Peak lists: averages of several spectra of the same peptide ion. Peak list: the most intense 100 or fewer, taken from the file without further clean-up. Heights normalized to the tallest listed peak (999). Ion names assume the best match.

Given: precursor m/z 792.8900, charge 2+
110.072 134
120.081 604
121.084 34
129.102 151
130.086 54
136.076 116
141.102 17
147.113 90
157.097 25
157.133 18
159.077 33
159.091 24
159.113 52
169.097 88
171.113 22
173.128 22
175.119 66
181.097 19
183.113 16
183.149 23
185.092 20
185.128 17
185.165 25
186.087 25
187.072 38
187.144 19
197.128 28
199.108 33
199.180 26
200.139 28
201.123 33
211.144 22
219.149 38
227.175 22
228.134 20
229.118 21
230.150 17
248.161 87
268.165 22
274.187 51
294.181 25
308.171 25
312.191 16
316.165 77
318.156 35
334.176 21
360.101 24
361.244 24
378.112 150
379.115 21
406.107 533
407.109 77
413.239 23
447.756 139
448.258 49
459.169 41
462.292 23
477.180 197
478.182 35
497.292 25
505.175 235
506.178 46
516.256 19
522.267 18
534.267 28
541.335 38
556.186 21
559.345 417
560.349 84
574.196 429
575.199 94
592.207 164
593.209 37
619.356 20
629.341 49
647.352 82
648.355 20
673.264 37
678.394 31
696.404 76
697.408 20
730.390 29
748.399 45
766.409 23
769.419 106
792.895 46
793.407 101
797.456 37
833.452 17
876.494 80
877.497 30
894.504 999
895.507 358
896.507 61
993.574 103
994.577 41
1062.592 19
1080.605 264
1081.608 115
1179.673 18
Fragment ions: 147.113: y1 +K, 248.161: y2 +T, 361.244: y3 +I, 462.292: y4 +T, 559.345: y5 +P, 696.404: y6 +H, 797.456: y7 +T, 894.504: y8 +P, 447.756: y8++, 993.574: y9 +V, 497.292: y9++, 1080.605: y10 +S, 1179.673: y11 +V, 406.107: b3 +C[Pyro-carbamidomethyl]DF, 505.175: b4 +V, 592.207: b5 +S, 129.102: y1-H2O, 130.086: y1-NH3, 230.150: y2-H2O, 541.335: y5-H2O, 678.394: y6-H2O, 876.494: y8-H2O, 1062.592: y10-H2O, 574.196: b5-H2O, 673.264: b6-H2O, 378.112: a3, 477.180: a4, 792.895: p++, 171.113: int PT-CO, 181.097: int PT-H2O, 197.128: int VP, 199.108: int PT, 294.181: int PTI-H2O, 312.191: int PTI, 316.165: int FVS-H2O, 334.176: int FVS, 413.239: int PTIT, 534.267: int PTHPT, 647.352: int PTHPTI, 110.072: immonium H, 120.081: immonium F, 121.084: immonium F isotope, 379.115: a3 isotope, 407.109: b3 isotope, 448.258: y8++ isotope, 478.182: a4 isotope, 506.178: b4 isotope, 560.349: y5 isotope, 575.199: b5-H2O isotope, 593.209: b5 isotope, 648.355: int PTHPTI isotope, 697.408: y6 isotope, 877.497: y8-H2O isotope, 895.507: y8 isotope, 896.507: y8 2nd isotope, 994.577: y9 isotope, 1081.608: y10 isotope
Candidate: C[Pyro-carbamidomethyl]DFVSVPTHPTITK (firm)
Modified residues: cyclised carbamidomethylation on C1
Backbone bonds with an ion: 11 of 13
Protein match: Bifunctional protein HldE (hldE, P76658)
Residues: 93-106
Protein's organism: Escherichia coli
Order taken from the database: C1-F3

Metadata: The biological material was derived from Escherichia coli. For these spectra the fragmentation method was HCD.